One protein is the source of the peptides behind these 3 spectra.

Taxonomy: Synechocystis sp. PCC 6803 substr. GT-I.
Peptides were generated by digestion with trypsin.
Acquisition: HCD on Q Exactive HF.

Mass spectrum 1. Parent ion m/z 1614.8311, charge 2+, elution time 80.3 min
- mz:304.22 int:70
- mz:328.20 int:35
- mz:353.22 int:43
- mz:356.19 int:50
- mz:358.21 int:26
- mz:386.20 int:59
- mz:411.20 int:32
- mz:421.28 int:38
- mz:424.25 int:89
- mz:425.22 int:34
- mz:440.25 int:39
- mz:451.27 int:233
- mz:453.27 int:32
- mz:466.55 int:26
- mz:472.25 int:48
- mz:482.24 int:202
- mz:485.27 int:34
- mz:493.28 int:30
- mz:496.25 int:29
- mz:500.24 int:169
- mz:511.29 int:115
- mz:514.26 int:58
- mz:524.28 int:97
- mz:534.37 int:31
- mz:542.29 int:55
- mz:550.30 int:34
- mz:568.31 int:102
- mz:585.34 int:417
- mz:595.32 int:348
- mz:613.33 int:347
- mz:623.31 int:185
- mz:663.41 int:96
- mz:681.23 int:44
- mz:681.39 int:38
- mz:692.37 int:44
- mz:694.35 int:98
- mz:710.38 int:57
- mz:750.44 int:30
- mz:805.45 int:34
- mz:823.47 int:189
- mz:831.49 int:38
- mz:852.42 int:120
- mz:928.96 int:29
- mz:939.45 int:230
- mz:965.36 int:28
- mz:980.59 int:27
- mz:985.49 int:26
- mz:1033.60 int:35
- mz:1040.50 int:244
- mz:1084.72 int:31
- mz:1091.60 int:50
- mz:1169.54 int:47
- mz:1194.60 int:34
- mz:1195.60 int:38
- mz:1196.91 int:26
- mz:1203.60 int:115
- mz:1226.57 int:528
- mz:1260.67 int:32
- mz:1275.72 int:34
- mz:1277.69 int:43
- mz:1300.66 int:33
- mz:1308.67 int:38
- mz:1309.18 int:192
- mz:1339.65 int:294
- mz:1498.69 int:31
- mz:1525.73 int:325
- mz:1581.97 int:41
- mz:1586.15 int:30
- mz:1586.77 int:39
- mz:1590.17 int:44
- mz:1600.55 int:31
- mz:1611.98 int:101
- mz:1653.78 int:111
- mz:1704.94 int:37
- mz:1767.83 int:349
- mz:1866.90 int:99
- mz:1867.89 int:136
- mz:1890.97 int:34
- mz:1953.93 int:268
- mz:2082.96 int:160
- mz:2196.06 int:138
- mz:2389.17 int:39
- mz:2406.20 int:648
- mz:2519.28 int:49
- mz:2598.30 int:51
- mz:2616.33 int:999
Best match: AGVGASGIPLPLLESVNQWLGETSGTAGDYLR
Match probability: 0.99
Could also be: none
Identified fragments: 2616.33: y_24 | 2406.20: y_22 | 1226.57: y_12 | 585.34: a_8 | 1767.83: y_16 | 595.32: b_8-H2O | 613.33: b_8 | 1525.73: y_14 | 1339.65: y_13 | 1953.93: y_18 | 1040.50: y_10 | 451.27: y_3 | 939.45: y_9 | 482.24: b_7-H2O | 823.47: b_10 | 623.31: y_5 | 500.24: b_7 | 2082.96: y_19 | 2196.06: y_20 | 1867.89: y_17 isotope | 852.42: y_8 | 1203.60: y_22++ | 1653.78: y_15 | 1866.90: y_17 | 694.35: y_6 | 663.41: int. PLPLLE | 710.38: b_9 | 2598.30: y_24-H2O | 356.19: b_5 | 2519.28: y_23 | 472.25: a_7 | 1169.54: y_11 | 692.37: b_9-H2O | 2389.17: y_22-NH3 | 421.28: int. IPLP | 1308.67: y_24++ | 1033.60: b_12 | 328.20: a_5 | 1275.72: b_14 | 805.45: b_10-H2O | 1194.60: y_22-H2O++ | 425.22: b_6-H2O | 453.27: int. PLLE | 534.37: int. PLPLL

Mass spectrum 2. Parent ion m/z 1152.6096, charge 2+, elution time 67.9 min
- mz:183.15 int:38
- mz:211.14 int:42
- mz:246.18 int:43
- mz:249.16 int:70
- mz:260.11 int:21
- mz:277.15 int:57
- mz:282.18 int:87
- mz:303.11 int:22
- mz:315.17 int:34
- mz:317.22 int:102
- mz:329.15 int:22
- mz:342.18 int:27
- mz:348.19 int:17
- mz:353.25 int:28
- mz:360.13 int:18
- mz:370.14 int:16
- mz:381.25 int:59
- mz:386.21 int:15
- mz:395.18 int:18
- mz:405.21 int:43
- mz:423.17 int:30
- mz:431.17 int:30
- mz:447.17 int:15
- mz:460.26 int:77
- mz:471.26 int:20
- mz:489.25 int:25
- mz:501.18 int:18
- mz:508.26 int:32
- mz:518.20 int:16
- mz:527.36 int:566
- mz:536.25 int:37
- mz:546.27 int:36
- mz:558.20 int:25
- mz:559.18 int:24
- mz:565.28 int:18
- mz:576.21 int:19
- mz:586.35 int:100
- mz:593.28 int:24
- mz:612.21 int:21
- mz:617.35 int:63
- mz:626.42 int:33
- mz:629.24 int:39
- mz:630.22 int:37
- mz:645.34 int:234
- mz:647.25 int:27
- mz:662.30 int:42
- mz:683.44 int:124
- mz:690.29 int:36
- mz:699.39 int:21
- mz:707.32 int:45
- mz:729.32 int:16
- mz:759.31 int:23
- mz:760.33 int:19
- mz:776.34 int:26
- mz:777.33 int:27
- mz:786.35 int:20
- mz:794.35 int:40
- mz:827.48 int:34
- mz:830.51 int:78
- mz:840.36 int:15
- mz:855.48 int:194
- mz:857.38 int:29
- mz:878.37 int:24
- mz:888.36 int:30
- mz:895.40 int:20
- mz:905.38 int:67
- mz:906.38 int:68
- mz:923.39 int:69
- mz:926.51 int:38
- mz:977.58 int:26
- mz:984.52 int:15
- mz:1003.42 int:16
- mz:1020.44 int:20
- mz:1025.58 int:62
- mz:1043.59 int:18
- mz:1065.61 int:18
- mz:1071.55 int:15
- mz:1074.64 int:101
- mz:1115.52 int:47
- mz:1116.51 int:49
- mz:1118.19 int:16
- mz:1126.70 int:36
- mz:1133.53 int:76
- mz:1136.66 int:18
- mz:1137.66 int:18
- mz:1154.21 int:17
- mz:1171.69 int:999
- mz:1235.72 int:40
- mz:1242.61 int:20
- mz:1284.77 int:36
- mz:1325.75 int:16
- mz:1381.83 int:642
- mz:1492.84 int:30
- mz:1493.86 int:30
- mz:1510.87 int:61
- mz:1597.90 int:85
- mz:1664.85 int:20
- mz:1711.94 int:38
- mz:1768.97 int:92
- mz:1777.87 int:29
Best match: YLAGMGNSEPLPPFFGVPIAVK
Match probability: 0.99
Could also be: none
Identified fragments: 1171.69: y_11 | 1381.83: y_13 | 527.36: y_5 | 645.34: int. PPFFGV | 683.44: y_7 | 317.22: y_3 | 1074.64: y_10 | 586.35: y_11++ | 1768.97: y_17 | 282.18: int. PIA | 1597.90: y_15 | 830.51: y_8 | 1133.53: b_11 | 249.16: a_2 | 923.39: b_9 | 906.38: b_9-NH3 | 905.38: b_9-H2O | 1510.87: y_14 | 381.25: int. VPIA | 277.15: b_2 | 1116.51: b_11-NH3 | 1115.52: b_11-H2O | 707.32: b_7 | 246.18: y_2 | 405.21: b_4 | 211.14: int. PL | 794.35: b_8 | 183.15: int. PL-CO | 1711.94: y_16 | 536.25: b_5 | 1284.77: y_12 | 690.29: b_7-NH3 | 546.27: int. PPFFG | 626.42: y_6 | 508.26: a_5 | 1492.84: y_14-H2O | 1777.87: b_17 | 342.18: int. PPF | 777.33: b_8-NH3 | 977.58: y_9 | 776.34: b_8-H2O | 489.25: int. PPFF | 593.28: b_6 | 303.11: int. MGN | 699.39: int. PLPPFF | 260.11: int. AGM | 895.40: a_9 | 1020.44: b_10 | 360.13: int. GMGN | 565.28: a_6 | 348.19: b_3 | 1003.42: b_10-NH3

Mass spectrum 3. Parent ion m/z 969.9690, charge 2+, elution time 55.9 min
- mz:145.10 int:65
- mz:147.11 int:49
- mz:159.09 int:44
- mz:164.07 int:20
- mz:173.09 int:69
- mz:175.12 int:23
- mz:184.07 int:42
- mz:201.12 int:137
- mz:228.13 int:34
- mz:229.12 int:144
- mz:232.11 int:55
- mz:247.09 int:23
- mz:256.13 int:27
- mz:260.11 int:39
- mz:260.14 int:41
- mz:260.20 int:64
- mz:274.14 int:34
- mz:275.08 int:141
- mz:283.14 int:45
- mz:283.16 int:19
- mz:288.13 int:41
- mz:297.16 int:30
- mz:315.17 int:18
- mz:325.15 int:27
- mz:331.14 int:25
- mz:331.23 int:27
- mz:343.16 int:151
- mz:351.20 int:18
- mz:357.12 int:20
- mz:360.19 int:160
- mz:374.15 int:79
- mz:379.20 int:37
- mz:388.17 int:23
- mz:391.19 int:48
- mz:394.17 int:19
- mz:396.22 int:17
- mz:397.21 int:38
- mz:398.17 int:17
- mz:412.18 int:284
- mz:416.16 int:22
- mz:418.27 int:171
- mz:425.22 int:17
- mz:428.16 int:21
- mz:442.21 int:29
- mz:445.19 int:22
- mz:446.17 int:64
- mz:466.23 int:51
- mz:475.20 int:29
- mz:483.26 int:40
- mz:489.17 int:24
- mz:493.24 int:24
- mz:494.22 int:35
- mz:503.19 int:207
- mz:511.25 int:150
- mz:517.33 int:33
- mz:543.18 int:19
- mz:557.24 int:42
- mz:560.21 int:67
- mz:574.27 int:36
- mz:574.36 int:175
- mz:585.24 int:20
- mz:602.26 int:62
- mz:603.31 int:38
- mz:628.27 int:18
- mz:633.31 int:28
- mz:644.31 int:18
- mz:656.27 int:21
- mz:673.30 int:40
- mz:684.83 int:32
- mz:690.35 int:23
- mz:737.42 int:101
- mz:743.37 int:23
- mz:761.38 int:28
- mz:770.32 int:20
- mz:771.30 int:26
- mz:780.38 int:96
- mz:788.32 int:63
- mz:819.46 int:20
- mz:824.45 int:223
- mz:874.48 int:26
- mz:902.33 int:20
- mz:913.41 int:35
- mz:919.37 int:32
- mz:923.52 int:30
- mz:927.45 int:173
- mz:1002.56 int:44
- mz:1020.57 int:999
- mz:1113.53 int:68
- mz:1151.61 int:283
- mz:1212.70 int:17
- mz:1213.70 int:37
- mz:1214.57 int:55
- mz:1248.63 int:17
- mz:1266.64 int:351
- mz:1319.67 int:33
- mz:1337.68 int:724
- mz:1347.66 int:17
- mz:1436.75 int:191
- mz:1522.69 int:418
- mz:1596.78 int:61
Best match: DLNC[Carbamidomethyl]VADMPVSYGVSALK
Match probability: 0.99
Could also be: none
Identified fragments: 1020.57: y_10 | 1337.68: y_13 | 1266.64: y_12 | 1151.61: y_11 | 824.45: y_8 | 503.19: b_4 | 1436.75: y_14 | 574.36: y_6 | 418.27: y_4 | 343.16: b_3 | 229.12: b_2 | 275.08: int. NC[Carbamidomethyl] | 201.12: a_2 | 737.42: y_7 | 374.15: int. NC[Carbamidomethyl]V | 260.20: y_2 | 446.17: int. C[Carbamidomethyl]VAD | 788.32: b_7 | 602.26: b_5 | 1596.78: y_15 | 232.11: int. C[Carbamidomethyl]V-CO | 147.11: y_1 | 1002.56: y_10-H2O | 673.30: b_6 | 260.11: int. C[Carbamidomethyl]V | 603.31: int. PVSYGV | 228.13: int. LN | 517.33: y_5 | 1319.67: y_13-H2O | 919.37: b_8 | 923.52: y_9 | 475.20: a_4 | 331.23: y_3 | 325.15: b_3-H2O | 771.30: b_7-NH3 | 331.14: int. C[Carbamidomethyl]VA | 388.17: int. LNC[Carbamidomethyl] | 247.09: int. NC[Carbamidomethyl]-CO | 445.19: int. NC[Carbamidomethyl]VA | 656.27: b_6-NH3 | 770.32: b_7-H2O | 902.33: b_8-NH3 | 585.24: b_5-NH3 | 315.17: a_3 | 1248.63: y_12-H2O

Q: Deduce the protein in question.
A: Putative amidase (sll0828, Q55424).

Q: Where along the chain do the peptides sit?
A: YLAGMGNSEPLPPFFGVPIAVK (100-121), DLNCVADMPVSYGVSALK (122-139), AGVGASGIPLPLLESVNQWLGETSGTAGDYLR (356-387).

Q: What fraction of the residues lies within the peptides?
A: 14% coverage, from 72 of 506 residues.